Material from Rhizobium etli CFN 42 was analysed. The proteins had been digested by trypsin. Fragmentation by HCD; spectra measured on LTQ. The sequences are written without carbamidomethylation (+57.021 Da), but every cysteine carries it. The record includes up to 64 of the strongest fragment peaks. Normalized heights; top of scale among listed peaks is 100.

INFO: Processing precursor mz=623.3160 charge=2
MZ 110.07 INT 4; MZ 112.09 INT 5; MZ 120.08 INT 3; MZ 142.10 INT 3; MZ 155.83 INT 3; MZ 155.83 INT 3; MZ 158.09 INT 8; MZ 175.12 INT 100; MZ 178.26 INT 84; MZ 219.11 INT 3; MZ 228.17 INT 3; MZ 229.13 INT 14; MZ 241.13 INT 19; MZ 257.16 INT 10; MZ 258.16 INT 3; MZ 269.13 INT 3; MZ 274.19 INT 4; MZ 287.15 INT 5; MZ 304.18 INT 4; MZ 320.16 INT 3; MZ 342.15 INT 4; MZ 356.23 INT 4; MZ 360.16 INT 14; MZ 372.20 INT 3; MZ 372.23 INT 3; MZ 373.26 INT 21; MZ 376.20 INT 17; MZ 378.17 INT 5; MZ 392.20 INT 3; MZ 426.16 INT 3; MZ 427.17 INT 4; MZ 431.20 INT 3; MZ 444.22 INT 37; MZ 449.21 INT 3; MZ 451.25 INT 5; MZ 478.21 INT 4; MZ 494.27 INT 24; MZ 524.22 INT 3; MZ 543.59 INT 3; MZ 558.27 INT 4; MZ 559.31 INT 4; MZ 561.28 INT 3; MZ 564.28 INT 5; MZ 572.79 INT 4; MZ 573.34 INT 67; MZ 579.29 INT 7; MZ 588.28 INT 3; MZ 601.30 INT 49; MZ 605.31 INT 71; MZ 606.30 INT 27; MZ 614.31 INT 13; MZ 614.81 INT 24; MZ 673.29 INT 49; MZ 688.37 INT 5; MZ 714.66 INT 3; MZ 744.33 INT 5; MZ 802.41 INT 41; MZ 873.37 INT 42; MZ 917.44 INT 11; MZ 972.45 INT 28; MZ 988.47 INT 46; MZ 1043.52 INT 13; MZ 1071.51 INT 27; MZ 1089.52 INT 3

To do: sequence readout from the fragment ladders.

With m/z 623.3160 and charge 2+, the precursor has a neutral mass of 1244.617 Da.

Reading the y ions from the C-terminus, with water plus a proton (19.018) as the start:
y1 175.12: +156.10 = R
y2 274.19: +99.07 = V
y3 373.26: +99.07 = V
y5 573.34: +200.08 = a gap consistent with A + E
y6 688.37: +115.03 = D
y7 802.41: +114.04 = N
y8 917.44: +115.03 = D
y9 988.47: +71.03 = A
From: last y ion; to: whole peptide (MH+); difference: 257.15 = a gap consistent with E + K, or R + T

b series read N-terminus first; origin at a proton (1.007):
b2 258.16: +257.15 = a gap consistent with E + K, or R + T
b(n) 444.22: +186.06 = a gap consistent with W, or A + D, or E + G
b(n) 558.27: +114.05 = N
b(n) 673.29: +115.02 = D
b(n) 744.33: +71.04 = A
b(n) 873.37: +129.04 = E
b(n) 972.45: +99.08 = V
b(n) 1071.51: +99.06 = V
The last b ion falls 156.10 short of MH+ minus water, which corresponds to R

Sequence with mass gaps: [257.15 Da]ADNDAEVVR.

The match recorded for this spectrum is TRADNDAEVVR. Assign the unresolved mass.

TR accounts for the 257.15 gap (calc. 257.149).
Calculated mass 1244.611 Da; observed 1244.617 Da.

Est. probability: 0.99
Peaks accounted for:
m/z 175.12: y_1
m/z 573.34: y_5
m/z 673.29: b_6
m/z 988.47: y_9
m/z 873.37: b_8
m/z 802.41: y_7
m/z 444.22: b_4
m/z 972.45: b_9
m/z 1071.51: b_10
m/z 614.81: p-17^2
m/z 373.26: y_3
m/z 241.13: b_2-17
m/z 614.31: p-18^2
m/z 1043.52: a_10
m/z 917.44: y_8
m/z 257.16: y_2-17
m/z 158.09: y_1-17
m/z 688.37: y_6
m/z 744.33: b_7
m/z 112.09: imm(R-17)
m/z 564.28: y_10-17^2
m/z 274.19: y_2
m/z 478.21: b_9-17^2
m/z 356.23: y_3-17
m/z 572.79: y_10^2
m/z 558.27: b_5
m/z 258.16: b_2